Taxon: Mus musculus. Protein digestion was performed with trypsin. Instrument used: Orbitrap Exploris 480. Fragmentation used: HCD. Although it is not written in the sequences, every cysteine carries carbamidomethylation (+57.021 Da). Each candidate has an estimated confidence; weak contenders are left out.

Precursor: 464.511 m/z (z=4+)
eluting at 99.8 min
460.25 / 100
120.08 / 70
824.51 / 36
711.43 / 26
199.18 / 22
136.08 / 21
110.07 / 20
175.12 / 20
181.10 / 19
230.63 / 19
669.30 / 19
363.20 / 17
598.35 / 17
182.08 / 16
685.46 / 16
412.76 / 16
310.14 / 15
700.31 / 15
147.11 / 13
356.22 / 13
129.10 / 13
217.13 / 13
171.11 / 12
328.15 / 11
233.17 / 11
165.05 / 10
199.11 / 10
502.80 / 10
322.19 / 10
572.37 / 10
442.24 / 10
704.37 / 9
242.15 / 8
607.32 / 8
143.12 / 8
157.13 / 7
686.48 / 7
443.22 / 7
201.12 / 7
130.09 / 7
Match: PLHLHIIPTEPFPTSR
Confidence: 99%
PTMs: none; Molecular formula: C87H135N23O22; Intensity explained: 67%; Cleavages seen: 8 of 15; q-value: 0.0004; Species: Mus musculus
Fragment assignments: immonium H at 110.07, immonium F at 120.08, internal PT-CO at 171.11, y1 at 175.12, internal PT-H2O at 181.10, internal PT at 199.11, y4^2 at 230.63, internal PTE-H2O at 310.14, internal PTE at 328.15, b6^2 at 356.22, y3 at 363.20, b7^2 at 412.76, y4-H2O at 442.24, y4-NH3 at 443.22, y4 at 460.25, b9-H2O^2 at 502.80, b5 at 598.35, y5 at 607.32, y6 at 704.37, b6 at 711.43, b7 at 824.51